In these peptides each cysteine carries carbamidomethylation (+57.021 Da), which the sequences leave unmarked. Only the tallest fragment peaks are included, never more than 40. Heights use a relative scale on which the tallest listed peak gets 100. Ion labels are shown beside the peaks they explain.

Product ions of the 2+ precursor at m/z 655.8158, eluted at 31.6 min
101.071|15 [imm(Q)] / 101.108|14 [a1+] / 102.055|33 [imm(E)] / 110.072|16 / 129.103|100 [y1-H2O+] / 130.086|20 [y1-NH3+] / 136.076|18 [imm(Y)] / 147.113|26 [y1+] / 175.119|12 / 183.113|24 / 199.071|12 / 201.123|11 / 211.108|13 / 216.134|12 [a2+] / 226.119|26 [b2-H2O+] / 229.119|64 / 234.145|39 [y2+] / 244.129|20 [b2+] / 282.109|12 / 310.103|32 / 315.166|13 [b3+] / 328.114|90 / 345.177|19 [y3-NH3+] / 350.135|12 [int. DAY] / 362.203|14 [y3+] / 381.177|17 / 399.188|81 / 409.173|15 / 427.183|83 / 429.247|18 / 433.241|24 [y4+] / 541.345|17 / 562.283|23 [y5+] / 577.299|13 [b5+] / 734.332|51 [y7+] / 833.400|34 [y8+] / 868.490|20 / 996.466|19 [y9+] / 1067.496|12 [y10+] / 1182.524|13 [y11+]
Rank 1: KDAYVGDEAQSK
Confidence: high, 99%
Calculated monoisotopic mass: 1309.6150 Da | Precursor mass error: +1.6 ppm | Explained intensity: 51% | Bonds covered: 10 of 11 | Observed mass: 1309.617 Da | Order taken from the database: G6-D7

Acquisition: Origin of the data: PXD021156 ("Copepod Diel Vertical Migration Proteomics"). Sample details: organism: Pleuromamma xiphias; material: whole body (single copepod); setting: open ocean, subtropical Atlantic, plankton tow. Protein cleavage by trypsin. Instrument = Q Exactive; fragmentation = HCD.